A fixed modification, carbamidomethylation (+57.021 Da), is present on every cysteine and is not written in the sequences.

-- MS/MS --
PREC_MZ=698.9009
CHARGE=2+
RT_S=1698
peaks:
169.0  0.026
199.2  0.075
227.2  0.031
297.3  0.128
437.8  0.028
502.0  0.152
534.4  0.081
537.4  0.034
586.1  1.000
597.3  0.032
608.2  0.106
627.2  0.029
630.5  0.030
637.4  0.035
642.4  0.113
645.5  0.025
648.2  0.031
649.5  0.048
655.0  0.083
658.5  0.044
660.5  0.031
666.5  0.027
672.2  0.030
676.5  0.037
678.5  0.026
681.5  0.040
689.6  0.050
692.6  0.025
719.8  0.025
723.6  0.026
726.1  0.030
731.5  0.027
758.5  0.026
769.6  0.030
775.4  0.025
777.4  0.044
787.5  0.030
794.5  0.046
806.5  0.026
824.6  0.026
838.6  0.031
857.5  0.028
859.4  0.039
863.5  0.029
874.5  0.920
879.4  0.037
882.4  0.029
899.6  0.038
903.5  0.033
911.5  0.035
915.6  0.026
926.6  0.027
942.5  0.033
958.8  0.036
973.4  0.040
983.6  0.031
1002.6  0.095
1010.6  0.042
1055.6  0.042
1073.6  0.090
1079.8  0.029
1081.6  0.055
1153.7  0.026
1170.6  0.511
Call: ILPAKPQDYVPR
Certainty: secure
Modifications: none; Formula: C65H105N17O17; Theoretical neutral mass: 1395.7874 Da; Explained intensity: 65%; Bonds covered: 7 of 11; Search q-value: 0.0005; Measured neutral mass: 1395.787 Da
What each peak is: 199.2 = a2 | 227.2 = b2 | 437.8 = y7++ | 502.0 = y8++ | 534.4 = y4 | 586.1 = y10++ | 642.4 = y11++ | 731.5 = b7-NH3 | 777.4 = y6 | 857.5 = y7-NH3 | 863.5 = b8 | 874.5 = y7 | 1002.6 = y8 | 1055.6 = y9-H2O | 1073.6 = y9 | 1153.7 = y10-NH3 | 1170.6 = y10

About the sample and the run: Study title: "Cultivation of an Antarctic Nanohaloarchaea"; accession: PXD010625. Enzyme: trypsin. Run on Orbitrap Fusion Lumos. Fragments were measured at unit resolution, so match them within 0.5 m/z.